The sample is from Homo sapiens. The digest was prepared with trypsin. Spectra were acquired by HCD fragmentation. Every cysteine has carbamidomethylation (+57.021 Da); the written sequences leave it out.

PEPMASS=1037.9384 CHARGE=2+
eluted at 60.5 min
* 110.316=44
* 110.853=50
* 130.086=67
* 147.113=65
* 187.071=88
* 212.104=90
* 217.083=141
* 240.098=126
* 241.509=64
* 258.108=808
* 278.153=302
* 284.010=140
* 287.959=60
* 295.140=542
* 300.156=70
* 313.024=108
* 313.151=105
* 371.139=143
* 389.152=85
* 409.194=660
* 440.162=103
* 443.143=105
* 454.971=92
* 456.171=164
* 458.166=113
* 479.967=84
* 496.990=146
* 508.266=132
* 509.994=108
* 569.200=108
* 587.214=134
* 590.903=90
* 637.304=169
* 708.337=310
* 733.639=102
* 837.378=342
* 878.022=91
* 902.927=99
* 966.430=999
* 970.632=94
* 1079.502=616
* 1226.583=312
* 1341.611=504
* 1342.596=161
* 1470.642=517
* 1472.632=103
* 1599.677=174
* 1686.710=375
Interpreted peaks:
* 147.113 = y(1) +K
* 278.153 = y(2) +M
* 409.194 = y(3) +M
* 508.266 = y(4) +V
* 637.304 = y(5) +E
* 708.337 = y(6) +A
* 837.378 = y(7) +E
* 966.430 = y(8) +E
* 1079.502 = y(9) +I
* 1226.583 = y(10) +F
* 1341.611 = y(11) +D
* 1470.642 = y(12) +E
* 1599.677 = y(13) +E
* 1686.710 = y(14) +S
* 187.071 = b(2) +EG
* 258.108 = b(3) +A
* 389.152 = b(4) +M
* 130.086 = y(1)-NH3
* 240.098 = b(3)-H2O
* 371.139 = b(4)-H2O
* 458.166 = b(5)-H2O
* 587.214 = b(6)-H2O
* 217.083 = int. SE
* 300.156 = int. AEV
Leading candidate: EGAMSEEDFIEEAEVMMK 0.99
Chemical formula: C86H135N19O34S3 | Monoisotopic mass: 2073.8581 Da | Precursor mass error: +2.0 ppm | Share of listed intensity explained: 72% | Backbone bonds with an ion: 16 of 17 | From protein: Tyrosine-protein kinase ITK/TSK (ITK, Q08881) | Protein positions: 395-412 | Species: Homo sapiens | Measured neutral mass: 2073.862 Da | Order not fixed by the main ion series: E1-G2